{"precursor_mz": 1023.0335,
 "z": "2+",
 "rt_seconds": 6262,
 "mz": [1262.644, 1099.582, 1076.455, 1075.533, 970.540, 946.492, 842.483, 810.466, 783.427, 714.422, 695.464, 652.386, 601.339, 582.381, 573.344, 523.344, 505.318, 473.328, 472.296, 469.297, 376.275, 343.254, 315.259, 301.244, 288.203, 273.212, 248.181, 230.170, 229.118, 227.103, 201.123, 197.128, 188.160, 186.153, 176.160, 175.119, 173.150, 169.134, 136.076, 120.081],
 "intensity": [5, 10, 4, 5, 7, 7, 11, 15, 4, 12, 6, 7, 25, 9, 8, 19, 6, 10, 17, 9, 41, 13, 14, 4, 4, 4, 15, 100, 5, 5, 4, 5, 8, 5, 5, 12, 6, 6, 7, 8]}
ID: [+229.1629]-LEELQQEYMEFK[+229.1629]
P(correct): 99%
Other possibilities: -
PTMs: a TMT 6/10/11-plex tag on the N-terminus and a TMT 6/10/11-plex tag on K12
Molecular formula: C87[13C]8H147N17[15N]2O28S
Precursor mass error: -3.3 ppm
Share of listed intensity explained: 69%
Bond coverage: 11 of 11
Neutral mass: 2044.052 Da
Order not fixed by the main ion series: none
Peaks accounted for:
whole tag	230.170
y1	376.275
b3	601.339
y2	523.344
b2	472.296
a1	315.259
b1	343.254
b4	714.422
b5	842.483
b7	1099.582
a3	573.344
F immonium	120.081
b6	970.540
y5	946.492
y3	652.386
Y immonium	136.076
b8	1262.644
y6	1075.533
y4	783.427

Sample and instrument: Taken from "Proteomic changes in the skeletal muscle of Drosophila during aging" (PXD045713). The sample derives from Drosophila melanogaster. The sample: run type: fraction series; strain: w1118; material: thorax (skeletal muscle), male; mixed conditions: age 1 week and 8 weeks; fraction: 14. Enzymatic digestion was performed using trypsin. The peptide ions were fragmented by HCD; the mass spectrometer was Orbitrap Fusion.